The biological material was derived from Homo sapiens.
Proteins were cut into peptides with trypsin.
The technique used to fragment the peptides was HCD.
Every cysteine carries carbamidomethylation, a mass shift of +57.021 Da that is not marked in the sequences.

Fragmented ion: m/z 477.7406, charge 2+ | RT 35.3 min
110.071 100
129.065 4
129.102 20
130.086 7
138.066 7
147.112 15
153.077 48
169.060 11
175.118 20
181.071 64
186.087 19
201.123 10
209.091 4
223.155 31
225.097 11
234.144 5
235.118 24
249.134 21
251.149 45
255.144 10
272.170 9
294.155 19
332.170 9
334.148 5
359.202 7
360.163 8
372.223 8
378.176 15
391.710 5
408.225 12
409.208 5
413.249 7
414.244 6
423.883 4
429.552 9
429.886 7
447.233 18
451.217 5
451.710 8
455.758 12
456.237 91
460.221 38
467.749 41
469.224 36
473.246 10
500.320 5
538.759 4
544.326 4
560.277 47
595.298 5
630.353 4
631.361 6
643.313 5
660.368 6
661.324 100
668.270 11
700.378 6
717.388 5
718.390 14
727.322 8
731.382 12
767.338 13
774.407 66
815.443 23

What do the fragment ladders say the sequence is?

Given a precursor m/z of 477.7406 and a charge of 2+, the neutral mass equals 953.467 Da.

Beginning at water plus a proton (19.018), read the y ions from the C-terminus:
y1 175.118: +156.100 = R
y2 272.170: +97.052 = P
y3 359.202: +87.032 = S
y4 473.246: +114.044 = N
y5 560.277: +87.031 = S
y6 661.324: +101.047 = T
y7 774.407: +113.083 = L/I
From the final y ion to the full peptide (MH+): 180.07 = H with the terminal +43.01

b ions in order from the N-terminus, measured from a proton (1.007):
b1 181.071: +180.064 = H with the terminal +43.01
b2 294.155: +113.084 = L/I

Match: [Carbamyl]-HLTSNSPR, calculated mass 953.468 Da. The ladders do not distinguish L from I.

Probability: 99%
Interpreted peaks: H immonium at 110.07; a(1) at 153.08; y(1) at 175.12; b(1) at 181.07; y(2)-NH3 at 255.14; y(2) at 272.17; b(2) at 294.16; y(3) at 359.20; precursor-NH3(2+) at 469.22; y(4) at 473.25; y(5) at 560.28; y(6)-H2O at 643.31; y(6) at 661.32; y(7) at 774.41